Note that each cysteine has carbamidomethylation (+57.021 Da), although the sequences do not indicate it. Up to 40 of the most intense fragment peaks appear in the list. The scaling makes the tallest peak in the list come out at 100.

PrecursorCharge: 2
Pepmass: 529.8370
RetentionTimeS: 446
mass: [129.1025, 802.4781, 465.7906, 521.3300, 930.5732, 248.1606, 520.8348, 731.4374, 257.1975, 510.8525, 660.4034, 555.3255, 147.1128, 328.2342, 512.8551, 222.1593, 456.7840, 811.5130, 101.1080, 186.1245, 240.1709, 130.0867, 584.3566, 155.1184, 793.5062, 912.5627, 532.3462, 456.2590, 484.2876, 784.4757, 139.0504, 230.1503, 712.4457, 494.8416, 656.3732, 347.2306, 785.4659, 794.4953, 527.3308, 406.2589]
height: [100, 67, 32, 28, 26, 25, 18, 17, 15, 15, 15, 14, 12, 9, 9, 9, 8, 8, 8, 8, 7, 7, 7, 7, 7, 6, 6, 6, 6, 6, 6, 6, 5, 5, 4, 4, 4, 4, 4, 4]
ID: KKAAGAGKVTK (prob. 99%)
Modifications: none
Monoisotopic mass: 1057.6608 Da
Explained intensity: 84%
Fragment ions:
147.1128	y1
248.1606	y2
347.2306	y3
532.3462	y5
660.4034	y7
731.4374	y8
802.4781	y9
930.5732	y10
465.7906	y10^2+
257.1975	b2
328.2342	b3
527.3308	b6
584.3566	b7
712.4457	b8
811.5130	b9
406.2589	b9^2+
912.5627	b10
456.7840	b10^2+
129.1025	y1-H2O
130.0867	y1-NH3
230.1503	y2-H2O
240.1709	b2-NH3
793.5062	b9-H2O
794.4953	b9-NH3
101.1080	a1
520.8348	parent-H2O^2+
521.3300	parent-NH3^2+
186.1245	GK internal

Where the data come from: The sample originates from Homo sapiens. Ions fragmented via HCD.